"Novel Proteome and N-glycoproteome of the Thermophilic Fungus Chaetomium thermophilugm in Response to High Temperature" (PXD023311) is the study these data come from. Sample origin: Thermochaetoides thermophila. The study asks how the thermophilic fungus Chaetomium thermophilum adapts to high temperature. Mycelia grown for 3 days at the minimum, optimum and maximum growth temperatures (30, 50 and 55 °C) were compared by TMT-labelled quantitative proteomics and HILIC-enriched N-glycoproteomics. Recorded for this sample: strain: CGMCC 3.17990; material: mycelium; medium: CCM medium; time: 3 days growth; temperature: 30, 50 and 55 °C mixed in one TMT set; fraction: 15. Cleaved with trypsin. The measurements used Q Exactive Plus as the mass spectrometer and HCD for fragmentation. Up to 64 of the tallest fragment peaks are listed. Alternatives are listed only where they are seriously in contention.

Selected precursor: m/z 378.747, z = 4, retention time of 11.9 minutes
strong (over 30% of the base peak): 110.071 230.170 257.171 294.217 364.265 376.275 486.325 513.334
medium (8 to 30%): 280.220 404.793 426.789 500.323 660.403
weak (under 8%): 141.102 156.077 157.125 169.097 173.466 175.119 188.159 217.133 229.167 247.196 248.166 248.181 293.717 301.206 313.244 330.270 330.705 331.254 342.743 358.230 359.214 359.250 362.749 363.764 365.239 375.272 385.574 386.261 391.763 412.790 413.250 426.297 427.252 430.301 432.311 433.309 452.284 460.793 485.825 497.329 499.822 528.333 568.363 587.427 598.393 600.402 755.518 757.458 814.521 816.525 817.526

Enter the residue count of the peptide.
7 residues long.

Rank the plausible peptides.
(+229.16)-K(+229.16)PAPFHK(+229.16) (confidence 0.99)

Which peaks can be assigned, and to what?
110.071 Imm-H | 141.102 PA-CO internal | 169.097 PA internal | 230.170 tag ion | 257.171 y2²⁺ | 294.217 b1²⁺ | 330.705 y3²⁺ | 342.743 b2²⁺ | 359.250 y1-NH3 | 376.275 y1 | 426.789 b4²⁺ | 500.323 b5²⁺ | 513.334 y2 | 587.427 b1 | 660.403 y3 | 755.518 b3 | 757.458 y4